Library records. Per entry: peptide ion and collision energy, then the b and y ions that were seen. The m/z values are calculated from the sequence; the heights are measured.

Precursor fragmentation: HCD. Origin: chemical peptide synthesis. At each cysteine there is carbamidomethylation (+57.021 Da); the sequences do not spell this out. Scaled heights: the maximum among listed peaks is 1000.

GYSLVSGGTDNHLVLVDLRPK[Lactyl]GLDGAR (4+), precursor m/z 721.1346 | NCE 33
175.119;163 y(1) / 221.092;124 b(2)
303.178;218 y(3) / 308.124;180 b(3)
421.208;38 b(4) / 520.277;31 b(5)
577.836;1000 y(10)(2+) / 611.023;42 y(16)(3+)
635.349;68 y(11)(2+) / 684.883;48 y(12)(2+)
741.425;208 y(13)(2+) / 788.426;403 y(7)
790.960;225 y(14)(2+) / 822.111;126 b(23)(3+)
847.502;311 y(15)(2+) / 885.479;73 y(8)
916.031;125 y(16)(2+) / 1154.664;40 y(10)

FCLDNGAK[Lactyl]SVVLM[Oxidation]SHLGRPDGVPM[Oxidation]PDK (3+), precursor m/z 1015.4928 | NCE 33
147.113;330 y(1) / 359.193;1000 y(3)
603.281;848 y(5) / 1034.022;309 y(19)(2+)
1134.080;498 y(20)(2+) / 1184.573;263 y(11)
1198.109;285 y(22)(2+) / 1255.130;274 y(23)(2+)
1312.644;195 y(24)(2+) / 1434.716;249 y(13)

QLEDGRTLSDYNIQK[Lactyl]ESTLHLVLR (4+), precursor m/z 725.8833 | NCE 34
175.119;1000 y(1) / 242.150;185 b(2)
288.203;300 y(2) / 500.355;230 y(4)
634.372;247 y(10)(2+) / 637.414;604 y(5)
750.498;236 y(6) / 938.578;489 y(8)
1067.621;484 y(9) / 1267.737;534 y(10)

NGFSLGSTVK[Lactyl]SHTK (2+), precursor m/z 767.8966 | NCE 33
147.113;67 y(1) / 248.160;65 y(2)
385.219;127 y(3) / 436.745;11 y(7)(2+)
472.251;208 y(4) / 480.261;12 y(8)(2+)
508.772;29 y(9)(2+) / 565.314;39 y(10)(2+)
608.830;47 y(11)(2+) / 672.367;230 y(5)
682.364;17 y(12)(2+) / 771.436;141 y(6)
872.484;156 y(7) / 959.516;233 y(8)
1016.537;1000 y(9) / 1129.621;249 y(10)
1216.653;175 y(11) / 1363.722;11 y(12)

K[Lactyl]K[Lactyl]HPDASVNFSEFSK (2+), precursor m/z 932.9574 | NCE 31
147.113;619 y(1) / 234.145;473 y(2)
381.213;348 y(3) / 401.239;537 b(2)
504.261;26 b(8)(2+) / 510.256;111 y(4)
538.298;1000 b(3) / 561.283;76 b(9)(2+)
597.288;193 y(5) / 634.817;56 b(10)(2+)
635.351;727 b(4) / 664.312;54 y(12)(2+)
678.333;11 b(11)(2+) / 732.841;244 y(13)(2+)
744.356;131 y(6) / 816.389;20 b(13)(2+)
832.899;20 y(14)(2+) / 858.399;134 y(7)
908.447;85 b(7) / 1007.516;79 b(8)
1044.500;27 y(9) / 1115.537;47 y(10)
1121.559;96 b(9) / 1230.564;68 y(11)
1268.627;19 b(10) / 1327.616;421 y(12)
1355.659;11 b(11) / 1464.675;143 y(13)
1484.702;8 b(12) / 1631.770;7 b(13)
1718.802;6 b(14)

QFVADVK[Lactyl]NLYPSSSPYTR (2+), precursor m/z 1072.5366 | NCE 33
175.119;88 y(1) / 276.134;157 b(2)
276.167;23 y(2) / 375.203;154 b(3)
446.240;29 b(4) / 529.251;16 y(9)(2+)
536.283;130 y(4) / 561.267;58 b(5)
623.315;68 y(5) / 660.335;31 b(6)
710.347;50 y(6) / 797.379;49 y(7)
894.432;1000 y(8) / 974.494;12 b(8)
1057.495;451 y(9) / 1170.579;146 y(10)
1284.622;308 y(11) / 1484.738;292 y(12)
1583.806;108 y(13) / 1698.833;102 y(14)
1769.870;107 y(15) / 1868.906;31 b(16)
1868.939;31 y(16)

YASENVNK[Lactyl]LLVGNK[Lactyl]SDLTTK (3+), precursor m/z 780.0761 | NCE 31
147.113;158 y(1) / 235.108;290 b(2)
248.160;147 y(2) / 289.163;8 y(5)(2+)
349.208;234 y(3) / 432.737;66 y(7)(2+)
451.182;33 b(4) / 462.292;164 y(4)
489.730;588 b(8)(2+) / 489.759;20 y(8)(2+)
518.269;44 y(9)(2+) / 546.272;35 b(9)(2+)
565.225;31 b(5) / 567.804;191 y(10)(2+)
577.319;118 y(5) / 602.814;21 b(10)(2+)
624.346;20 y(11)(2+) / 652.348;26 b(11)(2+)
664.294;103 b(6) / 664.351;505 y(6)
778.337;81 b(7) / 780.946;1 y(13)(2+)
837.967;6 y(14)(2+) / 864.467;140 y(7)
978.453;521 b(8) / 995.510;2 b(17)(2+)
1035.532;1000 y(9) / 1091.537;227 b(9)
1096.558;14 b(19)(2+) / 1134.600;552 y(10)
1204.621;62 b(10) / 1247.684;206 y(11)
1303.689;19 b(11) / 1360.768;41 y(12)
1474.754;2 b(13) / 1560.884;2 y(13)
1674.927;4 y(14)

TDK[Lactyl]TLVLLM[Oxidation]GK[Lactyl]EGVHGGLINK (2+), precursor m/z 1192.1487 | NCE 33
147.113;65 y(1) / 261.156;340 y(2)
374.240;108 y(3) / 417.198;997 b(3)
518.246;622 b(4) / 544.345;71 y(5)
601.367;535 y(6) / 631.330;384 b(5)
730.398;439 b(6) / 738.426;856 y(7)
843.482;247 b(7) / 894.516;441 y(9)
956.566;151 b(8) / 1005.532;101 b(18)(2+)
1023.558;326 y(10) / 1103.602;199 b(9)
1223.674;94 y(11) / 1280.696;1000 y(12)
1427.731;451 y(13) / 1540.815;443 y(14)
1653.899;591 y(15) / 1752.968;289 y(16)
1866.052;78 y(17)

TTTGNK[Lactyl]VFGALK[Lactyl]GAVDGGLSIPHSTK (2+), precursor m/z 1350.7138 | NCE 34
147.113;34 y(1) / 203.103;29 b(2)
335.193;191 y(3) / 472.251;97 y(4)
475.215;45 b(5) / 569.304;1000 y(5)
675.331;103 b(6) / 682.388;39 y(6)
769.420;61 y(7) / 774.399;26 b(7)
882.504;23 y(8) / 939.526;29 y(9)
996.547;127 y(10) / 1111.574;78 y(11)
1210.643;33 y(12) / 1281.680;36 y(13)
1338.701;98 y(14) / 1538.817;69 y(15)
1651.901;38 y(16) / 1779.960;51 y(18)
1927.028;36 y(19)

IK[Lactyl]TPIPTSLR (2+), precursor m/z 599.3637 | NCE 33
175.119;116 y(1) / 287.171;31 y(5)(2+)
288.203;14 y(2) / 314.207;362 b(2)
343.713;6 y(6)(2+) / 375.235;11 y(3)
392.240;12 y(7)(2+) / 415.255;199 b(3)
442.764;20 y(8)(2+) / 476.283;10 y(4)
512.308;7 b(4) / 573.336;372 y(5)
625.392;7 b(5) / 686.420;38 y(6)
783.472;1000 y(7) / 884.520;760 y(8)
1084.636;63 y(9)

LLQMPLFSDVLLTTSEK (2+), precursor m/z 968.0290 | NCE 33
147.113;60 y(1) / 227.175;367 b(2)
276.155;20 y(2) / 355.234;946 b(3)
363.187;73 y(3) / 464.235;95 y(4)
486.274;74 b(4) / 565.283;278 y(5)
678.367;199 y(6) / 725.395;72 y(13)(2+)
790.916;24 y(14)(2+) / 791.451;182 y(7)
890.519;141 y(8) / 1005.546;102 y(9)
1092.578;286 y(10) / 1144.607;24 b(10)
1239.647;329 y(11) / 1257.691;51 b(11)
1352.731;123 y(12) / 1449.784;1000 y(13)
1580.824;149 y(14)

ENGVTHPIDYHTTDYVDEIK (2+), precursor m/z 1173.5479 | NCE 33
147.113;311 y(1) / 260.197;452 y(2)
389.239;520 y(3) / 638.289;1000 b(6)
766.398;599 y(6) / 790.852;480 b(14)(2+)
982.473;417 y(8) / 1043.953;492 b(18)(2+)
1083.520;556 y(9) / 1263.575;351 b(11)
1580.698;444 b(14) / 1708.807;892 y(14)

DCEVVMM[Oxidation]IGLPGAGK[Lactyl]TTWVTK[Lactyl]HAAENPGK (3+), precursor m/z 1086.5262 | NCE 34
147.113;168 y(1) / 204.134;108 y(2)
301.187;858 y(3) / 415.230;303 y(4)
544.273;153 y(5) / 615.310;163 y(6)
686.347;180 y(7) / 806.410;72 y(14)(2+)
823.406;297 y(8) / 970.497;120 y(17)(2+)
999.008;94 y(18)(2+) / 1023.522;94 y(9)
1047.534;1000 y(19)(2+) / 1124.569;361 y(10)
1189.129;75 y(22)(2+) / 1223.638;241 y(11)
1409.717;194 y(12) / 1510.765;150 y(13)
1611.812;205 y(14) / 1868.950;139 y(16)